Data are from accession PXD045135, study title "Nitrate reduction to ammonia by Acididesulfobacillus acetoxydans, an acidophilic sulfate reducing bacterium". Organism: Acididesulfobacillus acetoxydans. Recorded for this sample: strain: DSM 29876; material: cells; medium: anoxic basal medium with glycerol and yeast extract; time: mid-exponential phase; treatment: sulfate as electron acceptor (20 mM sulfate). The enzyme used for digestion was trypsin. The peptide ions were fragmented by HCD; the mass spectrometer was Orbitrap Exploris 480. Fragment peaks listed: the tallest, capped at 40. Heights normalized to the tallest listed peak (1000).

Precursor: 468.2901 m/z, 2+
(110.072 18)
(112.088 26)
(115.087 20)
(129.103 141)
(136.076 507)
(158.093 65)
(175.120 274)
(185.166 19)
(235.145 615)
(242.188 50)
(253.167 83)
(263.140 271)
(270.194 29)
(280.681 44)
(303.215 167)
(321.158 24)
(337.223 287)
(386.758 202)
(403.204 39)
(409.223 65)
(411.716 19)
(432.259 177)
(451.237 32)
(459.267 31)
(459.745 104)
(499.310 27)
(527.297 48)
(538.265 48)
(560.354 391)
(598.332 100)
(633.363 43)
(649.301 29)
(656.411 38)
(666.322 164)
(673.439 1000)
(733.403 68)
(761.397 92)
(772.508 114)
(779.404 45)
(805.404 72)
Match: YVLKEKR, 99%
PTMs: none
Source protein: 4Fe-4S ferredoxin-type, iron-sulphur binding domain protein (DEACI_4125, A0A8S0WIF5)
Protein positions: 65-71
Labelled peaks:
673.439 y5
235.145 a2
136.076 immonium Y
560.354 y4
337.223 y5++
175.120 y1
263.140 b2
386.758 y6++
432.259 y3
303.215 y2
772.508 y6
158.093 y1-NH3
242.188 internal-LK
280.681 y4++
633.363 b5
656.411 y5-NH3
112.088 immonium R-NH3
Further peaks fit a co-eluting peptide: LRQEAYR, charge 2, m/z 468.26; its peaks: b2 270.194, y3 409.223, b4 527.297, y4 538.265, b5 598.332, y5 666.322, b6 761.397